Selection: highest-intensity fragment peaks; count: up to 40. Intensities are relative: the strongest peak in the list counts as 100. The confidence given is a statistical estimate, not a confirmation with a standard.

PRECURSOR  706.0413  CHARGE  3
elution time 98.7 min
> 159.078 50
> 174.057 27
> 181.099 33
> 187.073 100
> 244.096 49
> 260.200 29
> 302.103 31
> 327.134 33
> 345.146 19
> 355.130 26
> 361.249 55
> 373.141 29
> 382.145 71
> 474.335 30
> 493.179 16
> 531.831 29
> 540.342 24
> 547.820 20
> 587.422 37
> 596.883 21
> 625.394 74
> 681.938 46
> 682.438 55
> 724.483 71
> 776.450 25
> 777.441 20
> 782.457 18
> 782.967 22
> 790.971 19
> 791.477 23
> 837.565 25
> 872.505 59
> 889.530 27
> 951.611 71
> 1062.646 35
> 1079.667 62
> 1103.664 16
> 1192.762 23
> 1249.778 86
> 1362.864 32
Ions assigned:
- y2, 260.200
- y3, 361.249
- y4, 474.335
- y5, 587.422
- y6, 724.483
- y7, 837.565
- y8, 951.611
- y9, 1079.667
- y9^2+, 540.342
- y10, 1192.762
- y10^2+, 596.883
- y11, 1249.778
- y11^2+, 625.394
- y12, 1362.864
- y12^2+, 681.938
- y13^2+, 790.971
- y14^2+, 872.505
- b2, 187.073
- b3, 244.096
- b4, 373.141
- y9-NH3, 1062.646
- y9-NH3^2+, 531.831
- y13-NH3^2+, 782.457
- b4-H2O, 355.130
- a2, 159.078
- a4, 345.146
- internal DGE, 302.103
- internal YW(+31.99), 382.145
- y12^2+ isotope, 682.438
- y13^2+ isotope, 791.477
Assignment: ADGEYW(+31.99)LGLQNLHLLTLK
How sure: highly likely, 90%
Modifications: dioxidation on W6; Elemental formula: C97H150N24O29; Monoisotopic mass: 2115.1001 Da; Error: +1.0 ppm; Bond coverage: 15 of 17; Observed mass: 2115.102 Da; Order taken from the database: A1-D2, L17-K18

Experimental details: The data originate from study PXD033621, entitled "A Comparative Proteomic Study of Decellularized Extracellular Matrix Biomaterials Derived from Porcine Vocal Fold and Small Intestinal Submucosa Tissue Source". Species sampled: Sus scrofa. Sample details: material: small intestinal submucosa; treatment: decellularized (commercial). Digested with trypsin. Spectra from Orbitrap Fusion.